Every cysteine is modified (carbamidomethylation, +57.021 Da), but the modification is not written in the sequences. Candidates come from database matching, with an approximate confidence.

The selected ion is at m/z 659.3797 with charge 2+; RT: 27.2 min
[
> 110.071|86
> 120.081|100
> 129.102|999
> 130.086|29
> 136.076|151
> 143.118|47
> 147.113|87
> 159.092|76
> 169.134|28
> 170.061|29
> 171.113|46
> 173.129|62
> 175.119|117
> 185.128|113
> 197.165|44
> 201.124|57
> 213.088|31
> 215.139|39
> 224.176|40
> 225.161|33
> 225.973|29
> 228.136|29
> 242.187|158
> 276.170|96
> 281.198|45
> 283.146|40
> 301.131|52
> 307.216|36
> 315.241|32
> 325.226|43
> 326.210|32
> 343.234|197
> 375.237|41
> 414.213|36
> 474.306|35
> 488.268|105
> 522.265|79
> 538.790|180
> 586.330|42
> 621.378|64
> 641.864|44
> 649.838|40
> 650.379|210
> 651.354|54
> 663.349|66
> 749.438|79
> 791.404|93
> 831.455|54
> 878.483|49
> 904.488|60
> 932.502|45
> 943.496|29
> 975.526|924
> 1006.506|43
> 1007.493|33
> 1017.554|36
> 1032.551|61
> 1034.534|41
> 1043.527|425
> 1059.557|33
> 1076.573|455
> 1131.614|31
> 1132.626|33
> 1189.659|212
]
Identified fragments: 175.119 = y1 | 276.170 = y2 | 375.237 = y3 | 474.306 = y4 | 621.378 = y5 | 749.438 = y6 | 878.483 = y7 | 975.526 = y8 | 488.268 = y8^2 | 1076.573 = y9 | 538.790 = y9^2 | 1189.659 = y10 | 242.187 = b2 | 343.234 = b3 | 1059.557 = y9-NH3 | 586.330 = y10-H2O^2 | 224.176 = b2-H2O | 225.161 = b2-NH3 | 325.226 = b3-H2O | 326.210 = b3-NH3 | 414.213 = b7-NH3^2 | 315.241 = a3 | 650.379 = precursor-H2O^2 | 173.129 = internal-VT-CO | 201.124 = internal-VT | 215.139 = internal-LT | 120.081 = imm. F
Possible sequences:
1. KLTPEQFVVTR - confident
Mods: none
Formula: C60H100N16O17
Precursor mass error: -0.3 ppm
Matched intensity: 52%
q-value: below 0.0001

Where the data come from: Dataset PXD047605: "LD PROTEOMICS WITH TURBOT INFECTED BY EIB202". The sample originates from Scophthalmus maximus. Sample details: material: liver lipid droplets; time: 48 hours post-injection; treatment: PBS injection (control). Proteolysis was carried out with trypsin. The peptide ions were fragmented by HCD; the mass spectrometer was Q Exactive HF.